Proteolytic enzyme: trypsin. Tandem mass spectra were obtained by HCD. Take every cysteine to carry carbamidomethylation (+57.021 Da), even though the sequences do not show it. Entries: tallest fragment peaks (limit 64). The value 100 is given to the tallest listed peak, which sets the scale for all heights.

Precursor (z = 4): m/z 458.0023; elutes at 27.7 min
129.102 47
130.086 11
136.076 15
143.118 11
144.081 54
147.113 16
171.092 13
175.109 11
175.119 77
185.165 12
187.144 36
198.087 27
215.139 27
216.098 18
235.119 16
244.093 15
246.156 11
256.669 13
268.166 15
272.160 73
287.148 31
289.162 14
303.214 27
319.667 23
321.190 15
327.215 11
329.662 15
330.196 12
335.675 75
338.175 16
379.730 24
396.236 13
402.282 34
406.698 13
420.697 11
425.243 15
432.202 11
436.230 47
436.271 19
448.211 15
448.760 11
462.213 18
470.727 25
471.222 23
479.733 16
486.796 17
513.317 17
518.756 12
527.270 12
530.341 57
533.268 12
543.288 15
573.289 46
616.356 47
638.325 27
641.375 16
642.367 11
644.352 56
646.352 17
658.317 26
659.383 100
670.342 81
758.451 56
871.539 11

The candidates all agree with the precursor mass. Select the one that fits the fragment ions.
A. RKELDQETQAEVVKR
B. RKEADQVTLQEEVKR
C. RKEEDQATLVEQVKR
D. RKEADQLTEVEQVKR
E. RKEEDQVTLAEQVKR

C fits best. Series b and y, matched ions: 4 for A, 3 for B, 15 for C, 8 for D and 9 for E.

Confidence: 99%
Ion assignments: y1 = 175.119, y2 = 303.214, y5-H2O^2+ = 321.190, b5^2+ = 329.662, y5^2+ = 330.196, y6^2+ = 379.730, b3-H2O = 396.236, y3 = 402.282, b7-NH3^2+ = 420.697, y7^2+ = 436.271, b8-H2O^2+ = 470.727, b8-NH3^2+ = 471.222, b8^2+ = 479.733, y8^2+ = 486.796, y4-NH3 = 513.317, b9-H2O^2+ = 527.270, y4 = 530.341, b4 = 543.288, y5-H2O = 641.375, b5 = 658.317, y5 = 659.383, y6 = 758.451, y7 = 871.539